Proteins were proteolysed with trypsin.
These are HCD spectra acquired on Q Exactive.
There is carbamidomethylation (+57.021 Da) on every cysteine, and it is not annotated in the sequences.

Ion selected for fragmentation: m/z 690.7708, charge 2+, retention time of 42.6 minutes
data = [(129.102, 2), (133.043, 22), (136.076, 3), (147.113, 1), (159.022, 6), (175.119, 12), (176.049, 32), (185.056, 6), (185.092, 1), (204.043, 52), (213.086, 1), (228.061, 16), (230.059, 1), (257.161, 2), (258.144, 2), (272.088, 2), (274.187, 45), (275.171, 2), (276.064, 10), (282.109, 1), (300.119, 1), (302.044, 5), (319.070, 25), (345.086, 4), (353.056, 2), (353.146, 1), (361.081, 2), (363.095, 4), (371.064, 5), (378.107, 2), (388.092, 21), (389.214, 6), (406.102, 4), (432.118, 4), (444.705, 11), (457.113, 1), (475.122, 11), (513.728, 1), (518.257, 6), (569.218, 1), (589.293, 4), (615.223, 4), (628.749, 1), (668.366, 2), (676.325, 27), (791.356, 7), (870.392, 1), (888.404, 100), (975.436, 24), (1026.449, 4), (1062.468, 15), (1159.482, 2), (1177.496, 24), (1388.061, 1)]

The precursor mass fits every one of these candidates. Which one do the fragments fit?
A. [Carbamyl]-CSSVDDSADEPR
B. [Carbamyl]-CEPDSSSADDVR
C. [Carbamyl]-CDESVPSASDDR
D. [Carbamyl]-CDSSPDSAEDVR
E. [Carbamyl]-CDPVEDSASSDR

D
The counts of b and y ions that match are 4 for A, 5 for B, 5 for C, 15 for D and 5 for E.

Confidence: 90%
Fragment annotation: [(133.043, "imm. C(cam)"), (175.119, "y1"), (176.049, "a1"), (185.092, "internal-SP"), (204.043, "b1"), (213.086, "internal-PD"), (257.161, "y2-NH3"), (274.187, "y2"), (282.109, "internal-SPD-H2O"), (300.119, "internal-SPD"), (319.070, "b2"), (378.107, "a3"), (388.092, "b3-H2O"), (389.214, "y3"), (406.102, "b3"), (444.705, "y8^2"), (475.122, "b4-H2O"), (518.257, "y4"), (589.293, "y5"), (615.223, "internal-PDSAED"), (676.325, "y6"), (791.356, "y7"), (870.392, "y8-H2O"), (888.404, "y8"), (975.436, "y9"), (1062.468, "y10"), (1159.482, "y11-H2O"), (1177.496, "y11")]